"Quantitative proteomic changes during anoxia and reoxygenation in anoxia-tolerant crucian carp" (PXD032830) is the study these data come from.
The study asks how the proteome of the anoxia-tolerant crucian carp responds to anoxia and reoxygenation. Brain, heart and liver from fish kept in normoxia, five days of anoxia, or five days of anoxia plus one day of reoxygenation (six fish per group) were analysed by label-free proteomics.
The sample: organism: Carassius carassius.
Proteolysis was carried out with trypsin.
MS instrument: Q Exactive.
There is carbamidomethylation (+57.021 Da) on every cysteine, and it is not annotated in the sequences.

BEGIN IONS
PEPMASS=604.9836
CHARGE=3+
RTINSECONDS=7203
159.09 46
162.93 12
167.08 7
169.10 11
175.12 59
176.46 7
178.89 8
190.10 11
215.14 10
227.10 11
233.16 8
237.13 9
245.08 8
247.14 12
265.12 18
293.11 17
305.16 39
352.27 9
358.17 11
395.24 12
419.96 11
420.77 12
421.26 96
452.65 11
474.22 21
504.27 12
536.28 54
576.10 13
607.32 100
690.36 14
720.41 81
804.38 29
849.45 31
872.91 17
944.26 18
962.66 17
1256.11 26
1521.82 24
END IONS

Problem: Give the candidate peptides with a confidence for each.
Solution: TKEDILTYEIADVFR [99%]

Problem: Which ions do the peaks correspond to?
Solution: y1 175.12, internal LT 215.14, internal TY-CO 237.13, internal ED 245.08, internal VF 247.14, internal TY 265.12, internal YE 293.11, y2-NH3 305.16, y3 421.26, b4 474.22, y4 536.28, y5 607.32, y6 720.41, y7 849.45